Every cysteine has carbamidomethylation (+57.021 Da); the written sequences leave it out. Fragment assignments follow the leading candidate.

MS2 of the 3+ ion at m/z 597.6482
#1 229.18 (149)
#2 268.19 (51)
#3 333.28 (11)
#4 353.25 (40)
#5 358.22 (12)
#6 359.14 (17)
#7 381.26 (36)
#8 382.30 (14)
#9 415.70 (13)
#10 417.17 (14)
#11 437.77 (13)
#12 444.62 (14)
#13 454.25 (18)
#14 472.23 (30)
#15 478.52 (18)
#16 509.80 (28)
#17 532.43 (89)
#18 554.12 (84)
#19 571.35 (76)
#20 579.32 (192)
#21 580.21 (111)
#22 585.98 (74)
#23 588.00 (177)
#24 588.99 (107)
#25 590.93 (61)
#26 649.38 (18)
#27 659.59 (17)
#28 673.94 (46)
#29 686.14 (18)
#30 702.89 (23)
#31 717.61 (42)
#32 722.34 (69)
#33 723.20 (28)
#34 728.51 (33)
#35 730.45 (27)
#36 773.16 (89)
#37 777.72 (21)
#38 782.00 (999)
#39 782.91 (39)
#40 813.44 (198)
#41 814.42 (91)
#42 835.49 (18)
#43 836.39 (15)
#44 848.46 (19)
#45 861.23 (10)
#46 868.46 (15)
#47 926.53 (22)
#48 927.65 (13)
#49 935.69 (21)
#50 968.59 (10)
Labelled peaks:
mz,ion
782.00,b(16)++
229.18,y(2)
773.16,b(16)-H2O++
532.43,b(11)++
554.12,b(17)+++
673.94,b(14)++
717.61,b(15)++
728.51,y(7)
472.23,y(9)++
926.53,y(9)-NH3
935.69,b(10)
927.65,y(9)-NH3 isotope
Top hit: GAPEHLTAASKPSVSEPL
Conf.: 0.99
Mods: none; Elemental formula: C78H127N21O27; Matched intensity: 48%; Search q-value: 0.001; Specificity: one end was not made by the enzyme

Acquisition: Sample organism: Arabidopsis thaliana. Proteins were digested with trypsin. MS used: LTQ Orbitrap Velos. Fragment masses are of low resolution, good to about 0.5 m/z.